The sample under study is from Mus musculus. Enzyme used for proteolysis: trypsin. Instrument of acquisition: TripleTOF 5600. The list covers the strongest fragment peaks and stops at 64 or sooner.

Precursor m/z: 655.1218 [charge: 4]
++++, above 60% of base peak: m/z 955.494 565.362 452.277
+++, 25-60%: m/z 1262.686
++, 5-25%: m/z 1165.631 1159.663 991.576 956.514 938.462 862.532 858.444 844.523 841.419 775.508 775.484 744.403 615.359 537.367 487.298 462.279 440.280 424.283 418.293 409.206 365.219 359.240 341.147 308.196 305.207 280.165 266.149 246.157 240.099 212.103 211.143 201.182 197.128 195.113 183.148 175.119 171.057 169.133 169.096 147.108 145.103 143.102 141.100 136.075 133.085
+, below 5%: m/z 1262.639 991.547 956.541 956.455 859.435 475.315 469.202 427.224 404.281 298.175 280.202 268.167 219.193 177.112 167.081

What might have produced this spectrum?
(itraq8)-FIPLSEPAPVPPIPNEQQLAR - 99%

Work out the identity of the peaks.
141.100  internal PA-28
169.096  internal PA
169.133  internal PV-28
175.119  y1
183.148  internal IP-28
195.113  internal PP
197.128  internal PV
211.143  internal IP
212.103  internal PN
246.157  y2
266.149  internal PAP
268.167  internal APV
280.165  internal PLS-18
298.175  internal PLS
308.196  internal PPI
341.147  internal PNE
359.240  y3
365.219  internal PAPV
424.283  a1
452.277  b1
469.202  internal PNEQ
487.298  y4
537.367  a2
565.362  b2
615.359  y5
744.403  y6
775.508  b4
841.419  y7-17
844.523  b5-18
858.444  y7
862.532  b5
938.462  y8-17
955.494  y8
991.576  b6
1159.663  b8
1165.631  y10
1262.686  y11

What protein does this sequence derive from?
COP9 signalosome complex subunit 8 (Cops8, Q8VBV7), residues 179 to 199.

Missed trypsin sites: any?
Zero.

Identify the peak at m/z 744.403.
The ion observed at m/z 744.403 is y6. It represents the last 6 residues (EQQLAR), charge 1+.